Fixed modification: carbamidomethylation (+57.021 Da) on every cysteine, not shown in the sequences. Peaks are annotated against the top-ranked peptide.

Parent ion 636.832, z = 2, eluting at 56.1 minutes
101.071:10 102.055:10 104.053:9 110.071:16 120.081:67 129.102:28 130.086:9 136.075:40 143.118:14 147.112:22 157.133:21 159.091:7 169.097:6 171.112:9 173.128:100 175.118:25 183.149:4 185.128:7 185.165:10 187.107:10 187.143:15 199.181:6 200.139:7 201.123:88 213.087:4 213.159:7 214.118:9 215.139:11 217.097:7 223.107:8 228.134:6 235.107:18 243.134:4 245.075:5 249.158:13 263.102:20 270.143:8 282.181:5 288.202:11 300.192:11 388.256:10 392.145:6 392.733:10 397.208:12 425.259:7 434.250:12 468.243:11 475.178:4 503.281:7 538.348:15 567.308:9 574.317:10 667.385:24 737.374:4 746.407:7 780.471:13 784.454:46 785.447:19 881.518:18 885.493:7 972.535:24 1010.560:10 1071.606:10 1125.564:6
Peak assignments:
175.118 y1 +R
288.202 y2 +L
425.259 y3 +H
538.348 y4 +L
667.385 y5 +E
780.471 y6 +I
881.518 y7 +T
1010.560 y8 +E
263.102 b2 +FD
392.145 b3 +E
475.178 b4-H2O
235.107 a2
102.055 immonium E
110.071 immonium H
120.081 immonium F
Leading candidate: FDETIELHLR
Estimated probability: 99%
Mods: none
Calculated mass: 1271.6510 Da
Matched intensity: 27%
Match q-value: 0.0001
Measured neutral mass: 1271.649 Da
Order not shown by the fragments: F1-D2
Further peaks fit a co-eluting peptide: SIVSTPLADAVAK, 2+, precursor 636.37. Ions: y1 147.112, b2 201.123, b3 300.192, y4 388.256, y5 503.281, y6 574.317, y8 784.454, y10 972.535, y11 1071.606

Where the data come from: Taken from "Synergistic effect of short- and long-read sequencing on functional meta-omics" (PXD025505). Conditions of this sample: organism: human gut metagenome; material: feces; clinical group: healthy; extract: protein fraction from sequential DNA/RNA/protein extraction, in-gel tryptic digest. Proteins were subjected to digestion with trypsin. Acquisition instrument: Q Exactive HF.